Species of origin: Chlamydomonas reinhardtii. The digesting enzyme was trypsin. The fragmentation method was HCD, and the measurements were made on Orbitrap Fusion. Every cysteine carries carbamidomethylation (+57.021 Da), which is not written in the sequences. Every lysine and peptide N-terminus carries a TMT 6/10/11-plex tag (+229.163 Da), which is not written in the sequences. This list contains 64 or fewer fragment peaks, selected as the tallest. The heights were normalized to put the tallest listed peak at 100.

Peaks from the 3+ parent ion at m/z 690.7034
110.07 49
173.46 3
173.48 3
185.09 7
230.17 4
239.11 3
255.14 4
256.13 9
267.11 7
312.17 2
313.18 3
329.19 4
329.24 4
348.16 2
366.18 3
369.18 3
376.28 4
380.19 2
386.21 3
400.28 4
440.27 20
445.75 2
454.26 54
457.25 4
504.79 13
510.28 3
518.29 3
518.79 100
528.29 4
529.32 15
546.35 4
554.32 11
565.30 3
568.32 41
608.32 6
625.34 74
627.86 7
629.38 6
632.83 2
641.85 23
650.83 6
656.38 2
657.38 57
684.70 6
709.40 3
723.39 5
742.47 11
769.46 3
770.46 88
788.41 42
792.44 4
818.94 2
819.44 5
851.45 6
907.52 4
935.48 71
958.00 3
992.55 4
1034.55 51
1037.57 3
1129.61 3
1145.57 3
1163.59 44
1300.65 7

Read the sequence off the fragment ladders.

Charge 3+ and m/z 690.7034 put the neutral mass of the precursor at 2069.088 Da.

From the C-terminus, the y series, with water plus one proton (19.018) as its origin:
y ion 329.19: +310.17 = an open gap
y ion 386.21: +57.02 = G
y ion 457.25: +71.04 = A
y ion 528.29: +71.04 = A
y ion 625.34: +97.05 = P
y ion 788.41: +163.07 = Y
y ion 935.48: +147.07 = F
y ion 1034.55: +99.07 = V
y ion 1163.59: +129.04 = E
y ion 1300.65: +137.06 = H
Taking the last y ion from MH+ leaves 769.45 = an open gap

For the b series, read from the N-terminus and start from a proton (1.007):
b1 329.24: +328.23 = V with the terminal +229.16
b2 400.28: +71.04 = A
b3 529.32: +129.04 = E
b4 657.38: +128.06 = Q
b5 770.46: +113.08 = L/I
b6 907.52: +137.06 = H

Sequence with mass gaps: VAEQLHEVFYPAAG(310.17 Da). Mass does not tell L from I, so L stands for either.

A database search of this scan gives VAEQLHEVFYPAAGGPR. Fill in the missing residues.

310.17 Da is GPR, whose residues add up to 310.175.
The peptide's calculated mass is 2069.090 Da.

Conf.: 0.99
Fragment matches:
329.19  y3
386.21  y4
457.25  y5
528.29  y6
625.34  y7
313.18  y7^2+
788.41  y8
935.48  y9
1034.55  y10
1163.59  y11
1300.65  y12
650.83  y12^2+
329.24  b1
400.28  b2
529.32  b3
657.38  b4
770.46  b5
907.52  b6
454.26  b6^2+
518.79  b7^2+
568.32  b8^2+
641.85  b9^2+
723.39  b10^2+
255.14  y2-NH3
312.17  y3-NH3
608.32  y7-NH3
1145.57  y11-H2O
445.75  b6-NH3^2+
510.28  b7-NH3^2+
629.38  a4
742.47  a5
684.70  precursor-H2O^3+
239.11  int. HE-CO
267.11  int. HE
366.18  int. HEV
380.19  int. LHE
110.07  Imm-H
230.17  cleaved tag